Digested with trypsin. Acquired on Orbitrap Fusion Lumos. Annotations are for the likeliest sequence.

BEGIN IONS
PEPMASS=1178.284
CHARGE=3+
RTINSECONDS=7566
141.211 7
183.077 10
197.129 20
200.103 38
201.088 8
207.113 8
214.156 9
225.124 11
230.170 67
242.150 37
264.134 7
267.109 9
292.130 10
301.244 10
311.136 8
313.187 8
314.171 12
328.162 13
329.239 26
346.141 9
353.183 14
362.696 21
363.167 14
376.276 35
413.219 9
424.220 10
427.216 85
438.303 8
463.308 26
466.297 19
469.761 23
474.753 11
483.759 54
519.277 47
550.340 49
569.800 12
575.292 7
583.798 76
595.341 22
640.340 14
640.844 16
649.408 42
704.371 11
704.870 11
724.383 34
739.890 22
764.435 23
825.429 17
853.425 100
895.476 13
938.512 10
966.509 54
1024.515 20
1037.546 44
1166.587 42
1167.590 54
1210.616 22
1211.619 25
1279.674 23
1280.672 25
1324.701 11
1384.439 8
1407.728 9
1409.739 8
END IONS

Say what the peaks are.
m/z 376.276: y1 +K[TMT6plex]
m/z 463.308: y2 +S
m/z 550.340: y3 +S
m/z 649.408: y4 +V
m/z 764.435: y5 +D
m/z 895.476: y6 +M
m/z 1024.515: y7 +E
m/z 1210.616: y9 +SV
m/z 329.239: b1 +[TMT6plex]-V
m/z 466.297: b2 +H
m/z 595.341: b3 +E
m/z 724.383: b4 +E
m/z 362.696: b4²⁺
m/z 853.425: b5 +E
m/z 427.216: b5²⁺
m/z 966.509: b6 +I
m/z 483.759: b6²⁺
m/z 1037.546: b7 +A
m/z 519.277: b7²⁺
m/z 1166.587: b8 +E
m/z 583.798: b8²⁺
m/z 1279.674: b9 +L
m/z 640.340: b9²⁺
m/z 1407.728: b10 +Q
m/z 704.371: b10²⁺
m/z 739.890: b11²⁺ +A
m/z 474.753: b6-H2O²⁺
m/z 301.244: a1
m/z 438.303: a2
m/z 825.429: a5
m/z 938.512: a6
m/z 183.077: int. AE-H2O
m/z 200.103: int. QA
m/z 201.088: int. AE
m/z 214.156: int. LQ-CO
m/z 242.150: int. LQ
m/z 264.134: int. QY-CO
m/z 267.109: int. HE
m/z 292.130: int. QY
m/z 313.187: int. LQA
m/z 314.171: int. EIA
m/z 328.162: int. QAQ
m/z 346.141: int. MDV
m/z 363.167: int. QYA
m/z 230.170: intact tag
m/z 640.844: b9²⁺ isotope
m/z 704.870: b10²⁺ isotope
m/z 1167.590: b8 isotope
m/z 1211.619: y9 isotope
m/z 1280.672: b9 isotope

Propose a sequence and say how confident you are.
* [TMT6plex]-VHEEEIAELQAQIQYAQISVEMDVSSK[TMT6plex] | 99%

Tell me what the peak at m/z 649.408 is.
The ion observed at m/z 649.408 is y4. It represents the last 4 residues (VSSK), charge 1+.

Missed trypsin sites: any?
No missed sites.

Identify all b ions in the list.
b1, b2, b3, b4, b5, b6, b7, b8, b9, b10 and b11.

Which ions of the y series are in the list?
y1, y2, y3, y4, y5, y6, y7 and y9.